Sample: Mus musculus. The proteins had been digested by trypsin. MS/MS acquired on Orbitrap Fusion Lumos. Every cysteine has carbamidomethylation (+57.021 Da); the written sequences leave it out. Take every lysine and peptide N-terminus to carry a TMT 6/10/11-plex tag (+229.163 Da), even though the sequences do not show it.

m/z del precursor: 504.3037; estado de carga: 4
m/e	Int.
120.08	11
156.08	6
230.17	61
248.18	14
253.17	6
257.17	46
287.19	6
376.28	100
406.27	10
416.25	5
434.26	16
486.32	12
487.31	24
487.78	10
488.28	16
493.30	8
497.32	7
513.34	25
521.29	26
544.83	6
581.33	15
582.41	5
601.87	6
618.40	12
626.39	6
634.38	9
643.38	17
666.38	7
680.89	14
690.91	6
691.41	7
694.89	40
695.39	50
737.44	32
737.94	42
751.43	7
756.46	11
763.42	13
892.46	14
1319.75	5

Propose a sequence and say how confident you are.
1) GFSLEELRVAGIHK (prob. 99%)

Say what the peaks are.
120.08: imm F; 230.17: tag ion; 257.17: y2++; 287.19: b1; 376.28: y1; 406.27: a2; 416.25: b2-H2O; 434.26: b2; 493.30: a3; 513.34: y2; 521.29: b3; 581.33: b8++; 626.39: y9++; 634.38: b4; 666.38: b10++; 690.91: y10++; 691.41: y10++ isotope; 694.89: b11++; 695.39: b11++ isotope; 751.43: b12++; 763.42: b5; 892.46: b6

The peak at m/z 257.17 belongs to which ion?
mz=257.17; ion=y2++; description=the last 2 residues (HK), charge 2+

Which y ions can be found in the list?
y1, y2, y9 and y10.